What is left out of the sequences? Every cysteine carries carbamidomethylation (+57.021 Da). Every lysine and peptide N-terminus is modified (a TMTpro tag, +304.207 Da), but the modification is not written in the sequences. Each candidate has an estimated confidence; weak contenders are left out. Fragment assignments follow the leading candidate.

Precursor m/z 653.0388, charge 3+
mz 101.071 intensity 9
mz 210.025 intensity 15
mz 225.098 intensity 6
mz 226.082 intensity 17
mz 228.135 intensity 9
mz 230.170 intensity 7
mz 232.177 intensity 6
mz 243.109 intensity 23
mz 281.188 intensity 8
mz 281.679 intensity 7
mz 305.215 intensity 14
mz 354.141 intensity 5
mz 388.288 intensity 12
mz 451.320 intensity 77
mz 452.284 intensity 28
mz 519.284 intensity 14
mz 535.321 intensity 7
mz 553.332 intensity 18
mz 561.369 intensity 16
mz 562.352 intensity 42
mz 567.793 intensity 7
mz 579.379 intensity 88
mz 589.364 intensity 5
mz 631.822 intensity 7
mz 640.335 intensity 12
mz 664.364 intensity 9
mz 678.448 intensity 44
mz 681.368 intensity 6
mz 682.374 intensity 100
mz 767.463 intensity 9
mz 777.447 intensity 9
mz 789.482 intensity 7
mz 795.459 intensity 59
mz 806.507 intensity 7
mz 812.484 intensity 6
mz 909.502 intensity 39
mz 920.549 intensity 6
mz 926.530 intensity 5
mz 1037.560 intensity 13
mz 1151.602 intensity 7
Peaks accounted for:
  451.320 y1
  678.448 y3
  806.507 y5
  920.549 y6
  1037.560 b7
  1151.602 b8
  789.482 y5-NH3
  243.109 internal NGA
  101.071 Q immonium
  305.215 intact tag
Hits:
1. QSVGDFVNGALNK (85%)
PTMs: only the fixed ones
Elemental formula: C74[13C]14H143N19[15N]4O26
Calculated monoisotopic mass: 1956.0926 Da
Mass error: +1.0 ppm
Explained intensity: 26%
Bond coverage: 4 of 12
Source protein: Rho GTPase-activating protein 11A (Arhgap11a, Q80Y19)
Neutral mass: 1956.095 Da

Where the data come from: Species sampled: Mus musculus. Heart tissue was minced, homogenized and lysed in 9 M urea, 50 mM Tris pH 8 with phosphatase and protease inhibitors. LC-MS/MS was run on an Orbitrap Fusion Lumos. Recorded for this sample: material: heart. Proteins were cut into peptides with trypsin. MS2 spectra: HCD, acquired on Orbitrap Fusion Lumos.